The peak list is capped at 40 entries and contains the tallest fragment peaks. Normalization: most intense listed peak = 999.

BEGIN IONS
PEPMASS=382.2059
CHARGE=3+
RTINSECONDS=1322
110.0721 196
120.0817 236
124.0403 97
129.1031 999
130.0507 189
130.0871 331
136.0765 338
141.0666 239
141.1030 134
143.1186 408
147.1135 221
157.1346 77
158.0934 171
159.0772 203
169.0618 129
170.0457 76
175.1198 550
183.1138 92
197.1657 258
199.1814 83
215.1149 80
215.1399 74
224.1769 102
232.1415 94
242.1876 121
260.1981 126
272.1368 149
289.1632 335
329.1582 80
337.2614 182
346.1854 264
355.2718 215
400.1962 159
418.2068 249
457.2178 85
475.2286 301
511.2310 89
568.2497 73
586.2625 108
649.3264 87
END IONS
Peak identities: y1 +R at 175.1198, y2 +N at 289.1632, y3 +E(+57.02) at 475.2286, b2 +KL at 242.1876, b3 +L at 355.2718, y1-NH3 at 158.0934, y2-NH3 at 272.1368, y3-H2O at 457.2178, y4-H2O at 586.2625, b2-H2O at 224.1769, b3-H2O at 337.2614
Leading candidate: KLLEGEE(+57.02)NR
Est. probability: 35%
Also possible: KLLEGE(+57.02)ENR (prob. 20%); KLLE(+57.02)GEENR (prob. 15%)
Too few site-determining ions to place the modification firmly.
Precursor neutral mass: 1143.596 Da

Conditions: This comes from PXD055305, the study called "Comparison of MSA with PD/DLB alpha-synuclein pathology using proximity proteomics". The sample was obtained from Homo sapiens. The study compares alpha-synuclein interactomes in post-mortem brain from multiple system atrophy and Parkinson's disease/dementia with Lewy bodies. It uses in-situ proximity labelling (biotinylation by antibody recognition, BAR) with antibodies against phosphorylated serine 129 alpha-synuclein (aggregates) or total alpha-synuclein, plus an antibody-omission control, on pooled forebrain (caudate/putamen) and midbrain sections. The sample: material: post-mortem brain sections (striatum and midbrain, pooled); extract: streptavidin bead capture of BAR-biotinylated proteins. Proteins were subjected to digestion with trypsin. MS instrument: Orbitrap Fusion | fragmentation: HCD.